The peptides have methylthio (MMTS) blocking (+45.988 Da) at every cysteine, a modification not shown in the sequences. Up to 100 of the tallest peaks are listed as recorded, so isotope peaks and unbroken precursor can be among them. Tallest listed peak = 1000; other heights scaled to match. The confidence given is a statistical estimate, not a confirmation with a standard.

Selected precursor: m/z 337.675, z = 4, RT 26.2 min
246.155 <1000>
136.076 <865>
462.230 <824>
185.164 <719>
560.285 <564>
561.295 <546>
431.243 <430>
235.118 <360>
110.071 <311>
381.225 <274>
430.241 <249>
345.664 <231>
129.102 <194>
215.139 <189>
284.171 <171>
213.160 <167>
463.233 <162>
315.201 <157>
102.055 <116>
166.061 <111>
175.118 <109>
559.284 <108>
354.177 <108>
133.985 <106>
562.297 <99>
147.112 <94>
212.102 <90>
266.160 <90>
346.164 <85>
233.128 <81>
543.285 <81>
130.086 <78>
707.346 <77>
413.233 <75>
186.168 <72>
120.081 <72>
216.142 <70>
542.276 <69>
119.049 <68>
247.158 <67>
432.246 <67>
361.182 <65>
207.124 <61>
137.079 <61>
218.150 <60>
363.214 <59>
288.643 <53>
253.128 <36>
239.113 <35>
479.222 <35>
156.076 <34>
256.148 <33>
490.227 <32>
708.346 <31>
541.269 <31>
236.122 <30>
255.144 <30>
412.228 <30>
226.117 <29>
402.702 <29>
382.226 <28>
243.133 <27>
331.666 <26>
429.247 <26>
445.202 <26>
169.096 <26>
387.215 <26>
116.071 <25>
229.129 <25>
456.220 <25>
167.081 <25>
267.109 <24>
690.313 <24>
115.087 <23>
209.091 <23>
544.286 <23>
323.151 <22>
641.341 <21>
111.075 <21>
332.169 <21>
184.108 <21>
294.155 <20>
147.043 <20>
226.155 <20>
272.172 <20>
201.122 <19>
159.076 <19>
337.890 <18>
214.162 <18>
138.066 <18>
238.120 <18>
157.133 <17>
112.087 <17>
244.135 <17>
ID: KTHEPNPYPHK, 99%
Elemental formula: C61H90N18O17
Intensity explained: 28%
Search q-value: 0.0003
Order not fixed by the main ion series: K1-H3, E4-N6
Fragment annotation:
102.055	imm(E)
110.071	imm(H)
111.075	imm(H) 13C
129.102	y1-H2O
130.086	y1-NH3
136.076	imm(Y)
137.079	imm(Y) 13C
147.112	y1
184.108	b3++
266.160	y2-H2O
284.171	y2
288.643	b5-NH3++
345.664	b6-NH3++
346.164	b6-NH3++ 13C
354.177	b6++
363.214	y3-H2O
381.225	y3
382.226	y3 13C
402.702	b7++
479.222	b4-NH3
641.341	y5
690.313	b6-NH3
707.346	b6
708.346	b6 13C

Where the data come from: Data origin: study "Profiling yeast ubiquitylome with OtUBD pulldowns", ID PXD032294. Sampled organism(s): Saccharomyces cerevisiae. The sample was digested using trypsin. Mass spectrometer: Q Exactive.